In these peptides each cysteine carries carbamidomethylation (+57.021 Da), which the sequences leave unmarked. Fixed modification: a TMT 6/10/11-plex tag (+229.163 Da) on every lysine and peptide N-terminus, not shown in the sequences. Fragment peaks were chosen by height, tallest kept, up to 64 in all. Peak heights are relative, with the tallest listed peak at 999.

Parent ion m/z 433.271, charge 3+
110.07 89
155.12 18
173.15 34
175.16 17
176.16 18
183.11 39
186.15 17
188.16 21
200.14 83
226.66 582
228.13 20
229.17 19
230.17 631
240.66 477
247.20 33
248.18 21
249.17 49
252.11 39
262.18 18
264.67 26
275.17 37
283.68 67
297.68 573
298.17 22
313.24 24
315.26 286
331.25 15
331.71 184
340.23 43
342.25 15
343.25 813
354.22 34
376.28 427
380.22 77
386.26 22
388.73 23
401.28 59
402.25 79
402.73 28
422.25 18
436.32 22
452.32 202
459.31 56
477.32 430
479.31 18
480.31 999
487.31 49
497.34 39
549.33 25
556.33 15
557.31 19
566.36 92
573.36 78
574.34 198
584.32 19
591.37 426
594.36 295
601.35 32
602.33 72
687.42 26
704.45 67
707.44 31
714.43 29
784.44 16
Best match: LHNLNTK
Posterior probability: 99%
Modified residues: only the fixed ones; Formula: C52[13C]8H102N14[15N]2O15; Monoisotopic mass: 1296.7920 Da; Share of listed intensity explained: 77%; Neutral mass: 1296.791 Da; Order not shown by the fragments: none
Fragment annotation: 110.07 [immonium H] | 200.14 [int(NL-CO)] | 228.13 [int(NL)] | 230.17 [whole tag] | 240.66 [b2²⁺] | 252.11 [int(HN)] | 297.68 [b3²⁺] | 315.26 [a1] | 343.25 [b1] | 354.22 [b4²⁺] | 376.28 [y1] | 402.73 [b5-NH3²⁺] | 452.32 [a2] | 459.31 [y2-H2O] | 477.32 [y2] | 480.31 [b2] | 566.36 [a3] | 573.36 [y3-H2O] | 574.34 [y3-NH3] | 591.37 [y3] | 594.36 [b3] | 687.42 [y4-NH3] | 704.45 [y4] | 707.44 [b4]

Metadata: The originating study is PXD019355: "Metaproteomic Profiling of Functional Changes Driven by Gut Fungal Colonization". Organism(s): Mus musculus. Sample conditions: material: jejunal tissue. For digestion, trypsin was used. Spectra from Orbitrap Fusion Lumos, fragmentation method HCD.